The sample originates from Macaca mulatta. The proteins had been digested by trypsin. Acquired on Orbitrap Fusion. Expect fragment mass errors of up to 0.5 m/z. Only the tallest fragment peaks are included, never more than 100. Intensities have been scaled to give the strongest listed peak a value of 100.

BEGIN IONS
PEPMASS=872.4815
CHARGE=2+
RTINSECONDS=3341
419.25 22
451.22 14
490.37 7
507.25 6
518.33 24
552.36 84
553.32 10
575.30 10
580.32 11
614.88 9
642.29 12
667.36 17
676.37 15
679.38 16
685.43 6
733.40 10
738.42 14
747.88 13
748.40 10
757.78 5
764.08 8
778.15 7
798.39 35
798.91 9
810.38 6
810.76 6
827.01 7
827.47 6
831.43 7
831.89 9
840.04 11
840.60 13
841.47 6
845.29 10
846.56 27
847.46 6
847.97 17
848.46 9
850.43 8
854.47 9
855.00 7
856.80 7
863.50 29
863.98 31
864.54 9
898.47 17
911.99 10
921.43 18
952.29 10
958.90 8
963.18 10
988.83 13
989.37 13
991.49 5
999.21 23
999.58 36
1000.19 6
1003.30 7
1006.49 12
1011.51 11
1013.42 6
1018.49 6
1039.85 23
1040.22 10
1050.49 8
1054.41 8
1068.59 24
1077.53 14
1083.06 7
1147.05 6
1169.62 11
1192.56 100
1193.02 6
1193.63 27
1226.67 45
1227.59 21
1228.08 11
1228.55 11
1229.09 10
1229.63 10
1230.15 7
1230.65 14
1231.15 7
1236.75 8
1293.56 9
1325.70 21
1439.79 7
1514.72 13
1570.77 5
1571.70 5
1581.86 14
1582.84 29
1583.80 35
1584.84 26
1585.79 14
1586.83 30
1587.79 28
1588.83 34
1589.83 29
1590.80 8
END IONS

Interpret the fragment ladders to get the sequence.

A precursor at m/z 872.4815 with charge 2+ means a neutral mass of 1742.948 Da.

Stepping through the y ions from the C-terminus, beginning from water plus a proton (19.018):
y1 451.22: +432.20 = K(+304.21)
y2 552.36: +101.14 = T
y3 667.36: +115.00 = D
y4 738.42: +71.06 = A
y5 898.47: +160.05 = C(+57.02)
y6 1011.51: +113.04 = L/I
y7 1068.59: +57.08 = G
y8 1169.62: +101.03 = T
y9 1226.67: +57.05 = G
y10 1325.70: +99.03 = V
The whole peptide (MH+) lies 418.26 above the last y ion, matching N with the terminal +304.21

The b series goes from the N-terminus, and its starting value is a proton (1.007):
b1 419.25: +418.24 = N with the terminal +304.21
b2 518.33: +99.08 = V
b3 575.30: +56.97 = G
b4 676.37: +101.07 = T
b5 733.40: +57.03 = G
b6 846.56: +113.16 = L/I
b7 1006.49: +159.93 = C(+57.02)
b8 1077.53: +71.04 = A
b9 1192.56: +115.03 = D
b10 1293.56: +101.00 = T
MH+ minus water minus the last b ion: 432.39 = K(+304.21)

The matching peptide is [TMTpro]-NVGTGLC[Carbamidomethyl]ADTK[TMTpro]; 1742.948 Da is its calculated mass. Caveat: nothing in these steps tells L from I.

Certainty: 0.99
Labelled peaks: 451.22 = y(1), 552.36 = y(2), 667.36 = y(3), 738.42 = y(4), 898.47 = y(5), 1011.51 = y(6), 1068.59 = y(7), 1169.62 = y(8), 1226.67 = y(9), 1325.70 = y(10), 419.25 = b(1), 518.33 = b(2), 575.30 = b(3), 676.37 = b(4), 733.40 = b(5), 846.56 = b(6), 1006.49 = b(7), 1077.53 = b(8), 1192.56 = b(9), 1293.56 = b(10), 1050.49 = y(7)-18, 490.37 = a(2), 863.50 = prec-18^2+, 553.32 = y(2) iso1, 847.46 = b(6) iso1, 1227.59 = y(9) iso1